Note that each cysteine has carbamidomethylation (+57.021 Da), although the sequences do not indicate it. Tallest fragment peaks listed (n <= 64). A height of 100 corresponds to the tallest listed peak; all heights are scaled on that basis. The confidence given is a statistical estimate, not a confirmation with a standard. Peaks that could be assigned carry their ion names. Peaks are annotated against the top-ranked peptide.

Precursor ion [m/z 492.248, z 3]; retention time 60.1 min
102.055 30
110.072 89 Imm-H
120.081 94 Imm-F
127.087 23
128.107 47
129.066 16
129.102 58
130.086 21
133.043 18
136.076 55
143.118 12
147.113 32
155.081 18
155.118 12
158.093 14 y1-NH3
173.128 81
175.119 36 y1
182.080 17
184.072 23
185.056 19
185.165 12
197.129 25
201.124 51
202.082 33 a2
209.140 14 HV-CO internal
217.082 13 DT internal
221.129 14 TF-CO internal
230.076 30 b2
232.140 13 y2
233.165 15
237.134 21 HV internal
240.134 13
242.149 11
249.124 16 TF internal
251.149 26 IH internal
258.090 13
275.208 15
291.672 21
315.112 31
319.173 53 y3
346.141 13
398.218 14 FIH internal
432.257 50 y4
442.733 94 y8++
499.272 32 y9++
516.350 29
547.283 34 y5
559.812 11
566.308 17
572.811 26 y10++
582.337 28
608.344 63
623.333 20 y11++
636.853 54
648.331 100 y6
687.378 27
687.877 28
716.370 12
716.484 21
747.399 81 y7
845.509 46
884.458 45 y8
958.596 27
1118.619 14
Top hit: NDTFIHVTDLSGR (prob. 99%)
Chemical formula: C63H99N19O22 | Monoisotopic mass: 1473.7212 Da | Bond coverage: 11 of 12 | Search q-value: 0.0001 | Observed mass: 1473.722 Da | Order not shown by the fragments: N1-D2
Likely also present: VTGPCIESILQKK (3+, m/z 491.61): y1 147.113, b2 201.124, y2 275.208, y4 516.350, y7 845.509, y8 958.596, y9 1118.619

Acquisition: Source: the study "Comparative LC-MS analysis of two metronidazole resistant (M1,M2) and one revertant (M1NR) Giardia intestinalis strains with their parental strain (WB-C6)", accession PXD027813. The origin of the sample is Giardia lamblia ATCC 50803. The sample: material: trophozoite cells; medium: TYI-S-33; strain: WB-C6; genotype: parental, metronidazole sensitive. Protein cleavage by trypsin. Peptides were fragmented with HCD and the spectra were recorded on Q Exactive Plus.